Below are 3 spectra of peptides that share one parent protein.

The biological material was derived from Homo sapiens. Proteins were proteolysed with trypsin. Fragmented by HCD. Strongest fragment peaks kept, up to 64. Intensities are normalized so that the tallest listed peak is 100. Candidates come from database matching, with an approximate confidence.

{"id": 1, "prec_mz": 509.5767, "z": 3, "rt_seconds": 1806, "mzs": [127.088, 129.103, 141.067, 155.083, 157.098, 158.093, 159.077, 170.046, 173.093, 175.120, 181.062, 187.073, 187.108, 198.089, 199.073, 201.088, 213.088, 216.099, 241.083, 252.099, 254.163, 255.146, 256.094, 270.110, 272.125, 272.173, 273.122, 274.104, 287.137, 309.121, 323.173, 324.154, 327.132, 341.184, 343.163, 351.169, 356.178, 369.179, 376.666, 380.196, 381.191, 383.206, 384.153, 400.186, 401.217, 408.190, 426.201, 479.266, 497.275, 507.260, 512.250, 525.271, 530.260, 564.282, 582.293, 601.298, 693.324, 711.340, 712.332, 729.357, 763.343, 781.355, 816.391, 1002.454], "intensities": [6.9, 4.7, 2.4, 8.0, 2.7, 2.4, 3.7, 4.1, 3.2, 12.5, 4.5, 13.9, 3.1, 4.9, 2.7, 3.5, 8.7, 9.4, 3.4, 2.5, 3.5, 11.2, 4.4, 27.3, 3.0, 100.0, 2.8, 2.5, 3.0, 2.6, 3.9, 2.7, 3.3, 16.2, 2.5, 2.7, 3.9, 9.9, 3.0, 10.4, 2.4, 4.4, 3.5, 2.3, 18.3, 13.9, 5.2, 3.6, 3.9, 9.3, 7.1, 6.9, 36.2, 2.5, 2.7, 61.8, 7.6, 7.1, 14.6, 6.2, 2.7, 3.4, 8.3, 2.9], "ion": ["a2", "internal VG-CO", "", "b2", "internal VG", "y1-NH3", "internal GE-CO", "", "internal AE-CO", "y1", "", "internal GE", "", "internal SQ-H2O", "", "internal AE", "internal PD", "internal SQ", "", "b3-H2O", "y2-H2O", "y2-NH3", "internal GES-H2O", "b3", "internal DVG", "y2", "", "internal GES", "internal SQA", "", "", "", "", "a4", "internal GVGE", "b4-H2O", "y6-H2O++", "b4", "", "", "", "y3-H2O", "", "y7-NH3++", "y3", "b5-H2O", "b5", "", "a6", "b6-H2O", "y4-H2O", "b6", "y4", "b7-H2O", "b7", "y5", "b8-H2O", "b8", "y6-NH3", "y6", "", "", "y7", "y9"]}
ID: GPDVGVGESQAEEPR (confident)

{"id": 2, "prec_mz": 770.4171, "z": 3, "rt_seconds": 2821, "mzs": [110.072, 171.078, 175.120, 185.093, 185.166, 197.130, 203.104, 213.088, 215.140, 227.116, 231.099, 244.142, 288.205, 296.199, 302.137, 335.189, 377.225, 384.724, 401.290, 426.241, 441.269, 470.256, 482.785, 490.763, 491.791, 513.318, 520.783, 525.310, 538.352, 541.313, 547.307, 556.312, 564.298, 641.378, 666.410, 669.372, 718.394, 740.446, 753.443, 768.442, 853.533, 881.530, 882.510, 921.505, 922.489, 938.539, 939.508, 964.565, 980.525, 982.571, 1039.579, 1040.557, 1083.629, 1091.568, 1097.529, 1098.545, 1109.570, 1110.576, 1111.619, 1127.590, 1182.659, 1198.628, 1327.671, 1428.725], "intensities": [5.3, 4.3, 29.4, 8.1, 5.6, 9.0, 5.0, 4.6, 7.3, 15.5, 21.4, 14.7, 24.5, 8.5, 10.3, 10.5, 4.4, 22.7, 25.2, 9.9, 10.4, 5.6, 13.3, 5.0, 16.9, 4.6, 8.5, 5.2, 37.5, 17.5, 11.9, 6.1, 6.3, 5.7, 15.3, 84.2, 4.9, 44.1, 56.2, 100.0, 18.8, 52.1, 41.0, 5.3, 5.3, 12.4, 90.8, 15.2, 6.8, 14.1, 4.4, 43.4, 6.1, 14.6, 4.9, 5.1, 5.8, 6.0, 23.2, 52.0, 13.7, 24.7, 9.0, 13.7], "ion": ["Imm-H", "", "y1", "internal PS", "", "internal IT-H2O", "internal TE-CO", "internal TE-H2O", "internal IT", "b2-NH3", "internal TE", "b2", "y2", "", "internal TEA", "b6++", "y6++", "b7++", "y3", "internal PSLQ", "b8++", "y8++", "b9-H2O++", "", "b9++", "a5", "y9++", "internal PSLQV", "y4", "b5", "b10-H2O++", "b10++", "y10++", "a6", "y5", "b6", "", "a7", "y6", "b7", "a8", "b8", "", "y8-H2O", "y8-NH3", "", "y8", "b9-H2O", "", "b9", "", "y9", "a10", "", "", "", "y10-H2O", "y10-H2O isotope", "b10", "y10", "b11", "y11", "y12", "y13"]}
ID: SRPSLQVITEASTGQ[Deamidated]SQHLIR (confident)

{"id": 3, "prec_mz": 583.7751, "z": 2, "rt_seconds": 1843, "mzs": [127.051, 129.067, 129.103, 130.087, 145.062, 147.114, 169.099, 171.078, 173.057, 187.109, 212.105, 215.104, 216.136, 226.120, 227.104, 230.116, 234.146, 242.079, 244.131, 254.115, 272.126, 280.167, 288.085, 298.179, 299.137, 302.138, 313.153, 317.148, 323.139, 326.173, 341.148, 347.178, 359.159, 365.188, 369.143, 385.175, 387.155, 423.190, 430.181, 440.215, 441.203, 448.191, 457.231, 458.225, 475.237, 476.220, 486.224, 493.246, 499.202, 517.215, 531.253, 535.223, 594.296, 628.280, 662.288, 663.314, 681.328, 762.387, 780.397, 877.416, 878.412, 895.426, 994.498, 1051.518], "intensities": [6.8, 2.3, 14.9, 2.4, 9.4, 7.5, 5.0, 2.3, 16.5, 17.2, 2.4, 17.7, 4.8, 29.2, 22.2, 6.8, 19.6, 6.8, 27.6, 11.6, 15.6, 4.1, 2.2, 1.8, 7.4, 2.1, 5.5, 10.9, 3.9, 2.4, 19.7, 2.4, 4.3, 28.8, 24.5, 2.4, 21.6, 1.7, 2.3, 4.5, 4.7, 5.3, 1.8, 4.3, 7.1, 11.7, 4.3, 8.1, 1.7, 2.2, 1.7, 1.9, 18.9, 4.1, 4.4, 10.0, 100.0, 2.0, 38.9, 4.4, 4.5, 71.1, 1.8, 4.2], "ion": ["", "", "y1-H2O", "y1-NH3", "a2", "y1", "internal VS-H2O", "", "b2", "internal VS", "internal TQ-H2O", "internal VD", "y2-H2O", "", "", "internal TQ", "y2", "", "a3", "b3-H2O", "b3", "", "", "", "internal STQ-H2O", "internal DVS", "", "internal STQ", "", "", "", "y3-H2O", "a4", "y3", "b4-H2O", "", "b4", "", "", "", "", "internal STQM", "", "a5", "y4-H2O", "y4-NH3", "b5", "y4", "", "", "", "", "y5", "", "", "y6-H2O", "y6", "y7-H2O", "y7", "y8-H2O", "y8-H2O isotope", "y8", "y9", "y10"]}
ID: N[Deamidated]GVDVSTQMSK (confident)

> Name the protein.
Follistatin-related protein 4 (FSTL4, Q6MZW2).

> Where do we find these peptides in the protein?
GPDVGVGESQAEEPR (31-45), NGVDVSTQMSK (377-387), SRPSLQVITEASTGQSQHLIR (567-587).

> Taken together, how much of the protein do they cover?
covered=47; length=842 residues; coverage=6%